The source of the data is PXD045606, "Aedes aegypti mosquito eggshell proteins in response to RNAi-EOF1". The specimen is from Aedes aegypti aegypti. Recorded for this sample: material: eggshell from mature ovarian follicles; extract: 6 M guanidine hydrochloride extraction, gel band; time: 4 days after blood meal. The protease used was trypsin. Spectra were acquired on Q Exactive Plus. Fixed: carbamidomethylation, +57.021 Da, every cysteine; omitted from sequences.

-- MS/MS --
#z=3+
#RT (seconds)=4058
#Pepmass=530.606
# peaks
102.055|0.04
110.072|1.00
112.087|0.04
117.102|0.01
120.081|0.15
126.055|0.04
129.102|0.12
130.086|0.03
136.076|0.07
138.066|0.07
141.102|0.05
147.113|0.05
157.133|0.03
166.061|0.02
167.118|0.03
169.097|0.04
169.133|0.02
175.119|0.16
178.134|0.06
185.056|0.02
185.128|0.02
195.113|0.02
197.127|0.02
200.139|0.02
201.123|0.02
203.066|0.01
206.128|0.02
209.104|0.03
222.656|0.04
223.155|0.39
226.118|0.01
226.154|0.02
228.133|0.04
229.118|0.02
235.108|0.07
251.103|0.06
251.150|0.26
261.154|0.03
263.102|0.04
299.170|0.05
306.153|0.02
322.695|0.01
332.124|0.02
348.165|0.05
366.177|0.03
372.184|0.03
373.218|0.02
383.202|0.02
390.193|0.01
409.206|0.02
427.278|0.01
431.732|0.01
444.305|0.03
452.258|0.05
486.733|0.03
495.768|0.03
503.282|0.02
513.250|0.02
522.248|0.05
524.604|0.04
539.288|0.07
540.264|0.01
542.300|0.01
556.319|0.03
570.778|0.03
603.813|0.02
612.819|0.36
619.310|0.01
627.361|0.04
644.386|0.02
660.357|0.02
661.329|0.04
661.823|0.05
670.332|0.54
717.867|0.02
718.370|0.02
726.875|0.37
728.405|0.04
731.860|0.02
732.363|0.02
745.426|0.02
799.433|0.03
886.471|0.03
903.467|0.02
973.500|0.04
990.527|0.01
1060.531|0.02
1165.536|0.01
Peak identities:
- y(1), 175.119
- y(3), 444.305
- y(3)++, 222.656
- y(5), 644.386
- y(5)++, 322.695
- y(6), 745.426
- y(6)++, 373.218
- y(8)++, 452.258
- y(9), 990.527
- y(9)++, 495.768
- y(10)++, 539.288
- y(11)++, 612.819
- y(12)++, 670.332
- y(13)++, 726.875
- b(2), 251.150
- b(3), 366.177
- b(4), 513.250
- y(3)-NH3, 427.278
- y(4)-NH3, 556.319
- y(5)-NH3, 627.361
- y(6)-NH3, 728.405
- y(7)-NH3, 799.433
- y(8)-NH3, 886.471
- y(9)-NH3, 973.500
- y(10)-NH3, 1060.531
- y(11)-H2O++, 603.813
- y(12)-H2O++, 661.329
- y(12)-NH3++, 661.823
- y(13)-H2O++, 717.867
- y(13)-NH3++, 718.370
- b(3)-H2O, 348.165
- a(2), 223.155
- p-H2O+++, 524.604
- LD-CO internal, 201.123
- LD internal, 229.118
- FS internal, 235.108
- DF internal, 263.102
- imm. E, 102.055
- imm. H, 110.072
- imm. R-NH3, 112.087
- imm. F, 120.081
Putative peptide: HLDFSSSATAELRR, 0.99
Modified residues: none
Explained intensity: 76%
Backbone bonds with an ion: 10 of 13
Observed mass: 1588.796 Da